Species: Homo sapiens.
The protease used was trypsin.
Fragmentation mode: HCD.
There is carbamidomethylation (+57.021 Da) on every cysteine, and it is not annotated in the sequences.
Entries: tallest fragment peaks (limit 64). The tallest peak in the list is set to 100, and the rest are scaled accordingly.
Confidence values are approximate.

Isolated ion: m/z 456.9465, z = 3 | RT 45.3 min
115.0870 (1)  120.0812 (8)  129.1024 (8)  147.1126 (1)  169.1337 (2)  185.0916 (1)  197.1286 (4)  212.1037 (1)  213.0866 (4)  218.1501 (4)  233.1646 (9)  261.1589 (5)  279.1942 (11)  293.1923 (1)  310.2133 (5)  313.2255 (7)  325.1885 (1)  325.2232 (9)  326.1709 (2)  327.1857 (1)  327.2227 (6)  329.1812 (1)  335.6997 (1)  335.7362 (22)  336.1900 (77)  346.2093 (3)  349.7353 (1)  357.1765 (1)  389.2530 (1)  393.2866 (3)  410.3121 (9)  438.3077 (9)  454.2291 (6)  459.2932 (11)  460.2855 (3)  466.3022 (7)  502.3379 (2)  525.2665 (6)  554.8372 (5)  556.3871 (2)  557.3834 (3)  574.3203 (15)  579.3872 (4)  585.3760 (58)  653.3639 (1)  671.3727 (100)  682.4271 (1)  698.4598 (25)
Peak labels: 147.1126 is y1, 218.1501 is y2, 346.2093 is y3, 459.2932 is y4, 574.3203 is y5, 671.3727 is y6, 336.1900 is y6++, 554.8372 is y10++, 261.1589 is b2, 389.2530 is b3, 585.3760 is b5, 293.1923 is b5++, 698.4598 is b6, 349.7353 is b6++, 129.1024 is y1-H2O, 329.1812 is y3-NH3, 233.1646 is a2, 557.3834 is a5, 169.1337 is int(PV-CO), 185.0916 is int(PN(deam)-CO), 197.1286 is int(PV), 213.0866 is int(PN(deam)), 310.2133 is int(PVI), 325.2232 is int(KPV), 326.1709 is int(IPN(deam)), 357.1765 is int(N(deam)IQ), 438.3077 is int(LKPV), 454.2291 is int(PN(deam)IQ), 525.2665 is int(PN(deam)IQA), 120.0812 is Imm-F
Top hit: FLKPVIPN(deam)IQAK
How sure: 99%
Formula: C66H109N15O16
Theoretical neutral mass: 1367.8177 Da
Bond coverage: 9 of 11
From protein: Protocadherin beta-11 (PCDHB11, Q9Y5F2)
Precursor neutral mass: 1367.818 Da
Order taken from the database: F1-L2, P4-V5